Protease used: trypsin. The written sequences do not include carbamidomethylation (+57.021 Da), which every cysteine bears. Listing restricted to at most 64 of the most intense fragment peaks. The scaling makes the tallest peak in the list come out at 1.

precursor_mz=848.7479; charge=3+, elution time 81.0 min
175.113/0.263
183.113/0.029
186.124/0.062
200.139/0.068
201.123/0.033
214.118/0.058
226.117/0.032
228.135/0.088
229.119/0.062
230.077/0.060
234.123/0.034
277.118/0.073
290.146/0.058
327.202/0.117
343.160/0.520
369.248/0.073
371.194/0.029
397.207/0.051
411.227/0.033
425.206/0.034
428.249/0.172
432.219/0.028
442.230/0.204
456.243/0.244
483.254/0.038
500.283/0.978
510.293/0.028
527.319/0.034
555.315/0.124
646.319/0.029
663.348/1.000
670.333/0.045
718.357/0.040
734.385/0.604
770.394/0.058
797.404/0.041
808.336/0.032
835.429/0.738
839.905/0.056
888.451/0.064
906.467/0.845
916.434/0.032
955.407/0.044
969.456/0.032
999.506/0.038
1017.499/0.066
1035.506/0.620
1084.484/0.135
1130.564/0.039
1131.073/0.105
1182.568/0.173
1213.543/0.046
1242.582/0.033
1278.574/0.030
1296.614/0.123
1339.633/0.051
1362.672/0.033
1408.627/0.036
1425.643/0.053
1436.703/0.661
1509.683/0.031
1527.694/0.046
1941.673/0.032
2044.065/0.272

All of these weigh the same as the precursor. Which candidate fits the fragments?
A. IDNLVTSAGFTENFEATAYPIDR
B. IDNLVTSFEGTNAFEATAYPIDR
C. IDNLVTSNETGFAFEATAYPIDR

A, IDNLVTSAGFTENFEATAYPIDR.

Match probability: 99%
Assignments: int NL-CO 200.14 | a2 201.12 | int NL 228.14 | b2 229.12 | int DN 230.08 | int FE 277.12 | y2 290.15 | int NLV 327.20 | b3 343.16 | a4 428.25 | int DNLV 442.23 | b4 456.24 | y4-NH3 483.25 | y4 500.28 | a5 527.32 | b5 555.32 | y5-NH3 646.32 | y5 663.35 | y6 734.39 | b8-NH3 797.40 | y7 835.43 | y8-H2O 888.45 | y8 906.47 | y9-H2O 1017.50 | y9 1035.51 | y10 1182.57 | y11 1296.61 | b13 1362.67 | y12-NH3 1408.63 | y12 1425.64 | y13-NH3 1509.68